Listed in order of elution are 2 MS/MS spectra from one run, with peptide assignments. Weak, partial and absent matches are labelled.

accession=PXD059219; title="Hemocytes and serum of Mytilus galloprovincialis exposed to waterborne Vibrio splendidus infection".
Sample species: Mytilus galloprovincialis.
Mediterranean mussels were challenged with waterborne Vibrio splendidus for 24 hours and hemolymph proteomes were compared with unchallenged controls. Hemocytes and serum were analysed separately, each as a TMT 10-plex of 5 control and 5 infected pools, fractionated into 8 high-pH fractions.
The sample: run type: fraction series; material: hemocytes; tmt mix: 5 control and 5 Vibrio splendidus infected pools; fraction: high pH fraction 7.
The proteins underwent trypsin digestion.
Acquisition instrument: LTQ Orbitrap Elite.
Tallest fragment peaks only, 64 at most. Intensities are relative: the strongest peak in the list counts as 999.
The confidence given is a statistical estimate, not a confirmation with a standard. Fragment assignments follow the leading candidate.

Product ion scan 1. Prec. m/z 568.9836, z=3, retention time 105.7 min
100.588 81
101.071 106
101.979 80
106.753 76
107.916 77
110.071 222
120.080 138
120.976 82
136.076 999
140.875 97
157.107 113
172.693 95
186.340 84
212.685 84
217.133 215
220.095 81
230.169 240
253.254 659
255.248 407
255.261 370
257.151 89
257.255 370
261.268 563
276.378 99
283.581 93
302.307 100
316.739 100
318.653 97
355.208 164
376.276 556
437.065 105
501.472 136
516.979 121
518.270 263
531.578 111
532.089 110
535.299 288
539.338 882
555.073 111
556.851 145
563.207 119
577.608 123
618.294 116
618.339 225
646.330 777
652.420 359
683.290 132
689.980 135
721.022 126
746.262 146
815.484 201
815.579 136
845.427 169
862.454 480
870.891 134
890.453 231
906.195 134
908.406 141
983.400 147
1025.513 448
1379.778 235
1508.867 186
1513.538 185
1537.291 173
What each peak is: 376.276: y1 | 539.338: y2 | 652.420: y3 | 815.484: y4 | 355.208: b3 | 518.270: b4 | 646.330: b5 | 890.453: b7 | 618.339: a5 | 862.454: a7 | 101.071: immonium Q | 120.080: immonium F | 136.076: immonium Y | 230.169: tag ion
Possible peptides:
* RPTYQPFYLYK[TMT6plex]: 99%
Modifications: a TMT 6/10/11-plex tag on K11
Elemental formula: C81[13C]4H122N17[15N]O19
Share of listed intensity explained: 40%
Bonds covered: 7 of 10
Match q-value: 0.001
Residues whose order the peaks leave open: R1-T3, P6-F7

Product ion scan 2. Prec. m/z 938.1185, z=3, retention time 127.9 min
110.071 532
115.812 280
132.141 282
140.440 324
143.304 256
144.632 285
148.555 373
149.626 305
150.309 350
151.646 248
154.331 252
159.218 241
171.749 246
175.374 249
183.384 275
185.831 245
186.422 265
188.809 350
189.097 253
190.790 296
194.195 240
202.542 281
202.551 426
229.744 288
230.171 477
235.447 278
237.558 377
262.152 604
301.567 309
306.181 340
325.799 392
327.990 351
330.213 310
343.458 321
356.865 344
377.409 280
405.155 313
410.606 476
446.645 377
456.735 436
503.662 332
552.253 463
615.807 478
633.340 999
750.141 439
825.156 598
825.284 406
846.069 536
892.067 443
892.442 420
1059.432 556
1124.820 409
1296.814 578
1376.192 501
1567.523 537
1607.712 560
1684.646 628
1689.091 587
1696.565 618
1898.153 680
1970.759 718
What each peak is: 262.152: y2 | 1059.432: y9 | 1607.712: y14 | 633.340: b5 | 892.442: b7 | 110.071: immonium H | 230.171: tag ion
Possible peptides:
* [TMT6plex]-SGSTAVC[Carbamidomethyl]TIVSPNHIFFGNC[Carbamidomethyl]GDSR: 60%